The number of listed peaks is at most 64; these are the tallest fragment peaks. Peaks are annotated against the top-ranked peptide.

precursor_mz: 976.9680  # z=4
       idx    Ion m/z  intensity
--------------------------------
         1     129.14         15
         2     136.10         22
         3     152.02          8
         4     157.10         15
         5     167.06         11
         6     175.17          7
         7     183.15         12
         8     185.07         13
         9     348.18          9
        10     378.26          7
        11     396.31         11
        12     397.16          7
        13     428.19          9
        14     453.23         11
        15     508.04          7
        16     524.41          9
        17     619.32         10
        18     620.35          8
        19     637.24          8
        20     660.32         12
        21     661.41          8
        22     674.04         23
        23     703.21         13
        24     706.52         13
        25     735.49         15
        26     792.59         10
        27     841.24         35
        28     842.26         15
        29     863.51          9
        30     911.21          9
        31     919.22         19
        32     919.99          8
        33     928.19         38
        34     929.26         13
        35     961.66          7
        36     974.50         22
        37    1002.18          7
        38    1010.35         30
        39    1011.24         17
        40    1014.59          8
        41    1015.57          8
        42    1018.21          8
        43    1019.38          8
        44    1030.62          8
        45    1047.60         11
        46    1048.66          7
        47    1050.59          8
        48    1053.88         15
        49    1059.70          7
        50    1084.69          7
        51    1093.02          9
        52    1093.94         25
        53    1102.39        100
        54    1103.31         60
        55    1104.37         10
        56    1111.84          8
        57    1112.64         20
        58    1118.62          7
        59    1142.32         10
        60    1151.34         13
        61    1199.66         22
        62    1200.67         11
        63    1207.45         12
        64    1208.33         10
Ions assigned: 175.17 -> y1 +R, 348.18 -> y6++, 1047.60 -> y10, 524.41 -> y10++, 1118.62 -> y11 +A, 841.24 -> y16++, 706.52 -> y20+++, 1151.34 -> y22++ +PS, 185.07 -> b2 +IA, 1030.62 -> y10-NH3, 911.21 -> y18-H3PO4++, 961.66 -> y19-H3PO4++, 167.06 -> b2-H2O, 396.31 -> b4-H3PO4, 660.32 -> b6-H3PO4, 428.19 -> y3 or b7++, 735.49 -> y14++ or y21+++, 792.59 -> y7 or y15++, 1010.35 -> y19++ or y20-H3PO4++, 1102.39 -> y21++ or y22-H3PO4++, 1112.64 -> b21-H3PO4++ or b10-H3PO4, 1207.45 -> y24-H3PO4++ or y23++, 1048.66 -> y10 M+1
Best match: IAKT(ph)PS(ph)PPEEPSPLPSPTAS(ph)PNHTLAPASPAPVRPR
Confidence in the match: 25%
Not ruled out: IAKT(ph)PS(ph)PPEEPSPLPS(ph)PTASPNHTLAPASPAPVRPR (confidence 20%); IAKT(ph)PS(ph)PPEEPSPLPSPT(ph)ASPNHTLAPASPAPVRPR (confidence 10%); IAKT(ph)PSPPEEPS(ph)PLPSPTAS(ph)PNHTLAPASPAPVRPR (confidence 10%); anything else (confidence 35%)

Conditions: Origin (species): Mus musculus. Note that the instrument was Orbitrap Fusion Lumos. Fragments were measured at unit resolution, so match them within 0.5 m/z.